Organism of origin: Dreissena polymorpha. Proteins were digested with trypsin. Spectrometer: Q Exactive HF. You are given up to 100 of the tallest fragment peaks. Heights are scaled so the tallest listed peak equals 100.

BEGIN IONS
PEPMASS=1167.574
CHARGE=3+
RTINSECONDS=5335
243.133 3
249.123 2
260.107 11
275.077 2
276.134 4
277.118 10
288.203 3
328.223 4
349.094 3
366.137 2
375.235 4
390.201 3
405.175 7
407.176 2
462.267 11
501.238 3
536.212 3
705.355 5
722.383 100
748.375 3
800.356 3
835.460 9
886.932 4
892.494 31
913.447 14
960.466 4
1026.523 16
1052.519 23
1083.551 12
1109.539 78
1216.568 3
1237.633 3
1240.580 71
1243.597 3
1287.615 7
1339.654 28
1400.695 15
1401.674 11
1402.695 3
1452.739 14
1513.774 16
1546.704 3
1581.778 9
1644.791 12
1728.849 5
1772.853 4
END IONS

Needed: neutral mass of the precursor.
The neutral mass is 3499.700 Da, from (m/z − 1.00728) × 3.

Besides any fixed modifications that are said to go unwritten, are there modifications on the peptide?
Yes, record carbamidomethylation on C23.

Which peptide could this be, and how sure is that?
LLTTESMHIGPGYIMQFELVMGC[+57.0215]GLPYSSLR, probability 99%

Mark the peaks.
y2 (288.203) | y3 (375.235) | y4 (462.267) | y6 (722.383) | y7 (835.460) | y8 (892.494) | y9 (1052.519) | y10 (1109.539) | y11 (1240.580) | y12 (1339.654) | y13 (1452.739) | y14 (1581.778) | y15 (1728.849) | b3 (328.223) | b8 (913.447) | b9 (1026.523) | b10 (1083.551) | b12 (1237.633) | b13 (1400.695) | b14 (1513.774) | b15 (1644.791) | b16 (1772.853) | b16 2+ (886.932) | b17 2+ (960.466) | y6-NH3 (705.355) | b14-H2O 2+ (748.375) | EL internal (243.133) | FE-CO internal (249.123) | MQ internal (260.107) | QF internal (276.134) | FE internal (277.118) | FEL internal (390.201) | QFE internal (405.175) | MQF internal (407.176)